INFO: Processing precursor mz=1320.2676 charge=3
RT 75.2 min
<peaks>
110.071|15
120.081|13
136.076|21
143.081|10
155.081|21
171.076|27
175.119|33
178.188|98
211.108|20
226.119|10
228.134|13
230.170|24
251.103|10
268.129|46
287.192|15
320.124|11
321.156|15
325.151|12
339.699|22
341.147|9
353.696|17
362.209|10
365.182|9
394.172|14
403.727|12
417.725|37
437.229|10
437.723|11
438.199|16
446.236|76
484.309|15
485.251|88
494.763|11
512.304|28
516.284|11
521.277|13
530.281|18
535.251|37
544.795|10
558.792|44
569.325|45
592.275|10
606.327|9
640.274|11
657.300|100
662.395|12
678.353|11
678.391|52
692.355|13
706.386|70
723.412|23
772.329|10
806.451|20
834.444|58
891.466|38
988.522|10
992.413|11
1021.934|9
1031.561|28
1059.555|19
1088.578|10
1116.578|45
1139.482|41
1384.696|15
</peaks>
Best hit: [TMT6plex]-GPQGHQGPAGPP[Oxidation]GPP[Oxidation]GPP[Oxidation]GPP[Oxidation]GVSGGGYDFGYDGDFYR
Assignment confidence: 30%
Measured neutral mass: 3957.781 Da
Ions assigned: y5 657.300, y3 485.251, b7²⁺ 446.236, b5 706.386, b6 834.444, a5 678.391, internal GPP[Oxidation] 268.129, b10 1116.578, b4 569.325, b10²⁺ 558.792, y9 1139.482, b7 891.466, internal PP[Oxidation]GPP[Oxidation]G 535.251, b6²⁺ 417.725, y1 175.119, a9 1031.561, b3 512.304, internal P[Oxidation]G 171.076, cleaved tag 230.170, internal GP 155.081, imm Y 136.076, internal PP[Oxidation] 211.108, a6 806.451, b9 1059.555, b9²⁺ 530.281, b5²⁺ 353.696, internal P[Oxidation]GPP[Oxidation]G 438.199, imm H 110.071, y2-NH3 321.156, a3 484.309, b1 287.192, b9-H2O²⁺ 521.277, imm F 120.081, b13²⁺ 692.355, internal GPP[Oxidation]G 325.151, b8²⁺ 494.763, internal DFG 320.124, y8 992.413, b7-NH3²⁺ 437.723, y5-NH3 640.274, b8 988.522, internal P[Oxidation]G-CO 143.081, b7-H2O²⁺ 437.229, internal PQ 226.119, y6 772.329, a10 1088.578, internal PP[Oxidation]GP 365.182

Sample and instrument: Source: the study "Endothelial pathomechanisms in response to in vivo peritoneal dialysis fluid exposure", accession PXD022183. Organism(s): Homo sapiens. Digested with trypsin. Precursors were fragmented using HCD; instrument: Q Exactive.